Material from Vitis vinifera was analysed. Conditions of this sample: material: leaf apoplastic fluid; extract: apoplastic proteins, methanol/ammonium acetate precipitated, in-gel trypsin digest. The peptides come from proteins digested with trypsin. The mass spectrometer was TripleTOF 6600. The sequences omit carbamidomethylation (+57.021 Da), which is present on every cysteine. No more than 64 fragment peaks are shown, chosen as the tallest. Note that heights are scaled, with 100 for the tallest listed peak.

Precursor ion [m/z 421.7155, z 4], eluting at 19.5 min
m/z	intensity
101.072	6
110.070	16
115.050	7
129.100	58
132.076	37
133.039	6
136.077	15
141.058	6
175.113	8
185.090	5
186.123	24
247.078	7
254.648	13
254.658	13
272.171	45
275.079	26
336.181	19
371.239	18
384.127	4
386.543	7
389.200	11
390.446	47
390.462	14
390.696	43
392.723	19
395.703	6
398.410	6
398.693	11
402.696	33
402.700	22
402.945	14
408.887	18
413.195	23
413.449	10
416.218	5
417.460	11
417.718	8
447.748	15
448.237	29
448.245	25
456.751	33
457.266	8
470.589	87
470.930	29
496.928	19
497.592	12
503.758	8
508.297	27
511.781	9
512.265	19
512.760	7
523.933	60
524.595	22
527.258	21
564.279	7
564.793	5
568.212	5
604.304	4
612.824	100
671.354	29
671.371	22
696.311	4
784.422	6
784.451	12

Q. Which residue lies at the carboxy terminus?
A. Arginine (R).

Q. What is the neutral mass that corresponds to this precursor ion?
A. Neutral mass: 1682.833 Da; formula: (m/z − 1.00728) × 4.

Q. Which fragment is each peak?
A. {"101.072": "Imm-Q", "110.070": "Imm-H", "133.039": "Imm-C(cam)", "136.077": "Imm-Y", "175.113": "y1", "185.090": "int. PS", "186.123": "y3++", "247.078": "a2", "254.648": "y4++", "272.171": "y2", "275.079": "b2", "336.181": "y5++", "371.239": "y3", "392.723": "y6++", "408.887": "y10+++", "417.460": "precursor-NH3++++", "417.718": "precursor-NH3++++ M+1", "448.245": "y7-NH3++", "456.751": "y7++", "470.589": "y12+++", "470.930": "y12+++ M+1", "508.297": "y4", "512.265": "y8-NH3++", "512.760": "y8-NH3++ M+1", "523.933": "y13+++", "604.304": "y10-NH3++", "612.824": "y10++", "671.371": "y5", "784.451": "y6"}

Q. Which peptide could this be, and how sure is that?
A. NCGKPSQQLYHVPR 0.99